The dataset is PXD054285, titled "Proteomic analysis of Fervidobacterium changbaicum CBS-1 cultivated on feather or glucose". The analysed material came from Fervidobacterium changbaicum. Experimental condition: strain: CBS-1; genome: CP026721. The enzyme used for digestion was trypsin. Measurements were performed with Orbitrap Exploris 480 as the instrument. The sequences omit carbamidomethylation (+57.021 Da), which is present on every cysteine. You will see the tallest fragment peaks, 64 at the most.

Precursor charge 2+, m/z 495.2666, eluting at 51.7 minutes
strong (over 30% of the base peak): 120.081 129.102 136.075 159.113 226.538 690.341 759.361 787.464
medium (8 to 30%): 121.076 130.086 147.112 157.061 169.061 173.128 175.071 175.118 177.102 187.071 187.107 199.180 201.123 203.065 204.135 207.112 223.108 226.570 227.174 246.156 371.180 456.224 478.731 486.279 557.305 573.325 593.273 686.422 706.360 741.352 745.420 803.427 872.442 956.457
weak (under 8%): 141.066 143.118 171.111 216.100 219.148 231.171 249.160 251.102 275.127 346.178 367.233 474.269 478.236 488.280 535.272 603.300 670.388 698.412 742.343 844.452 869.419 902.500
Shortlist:
1) SVISELDAR (confidence 0.99)
Chemical formula: C41H72N12O16 | Error: -0.3 ppm | Intensity explained: 17% | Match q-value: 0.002 | From protein: SLH domain-containing protein (CBS1_07150, A0AAE5XC89) | Position in protein: 255-263 | Taxon: Fervidobacterium changbaicum | Observed mass: 988.519 Da | Order not fixed by the main ion series: L6-D7
Fragment annotation: 175.118 (y1), 246.156 (y2), 474.269 (y4), 603.300 (y5), 690.341 (y6), 803.427 (y7), 902.500 (y8), 187.107 (b2), 159.113 (a2)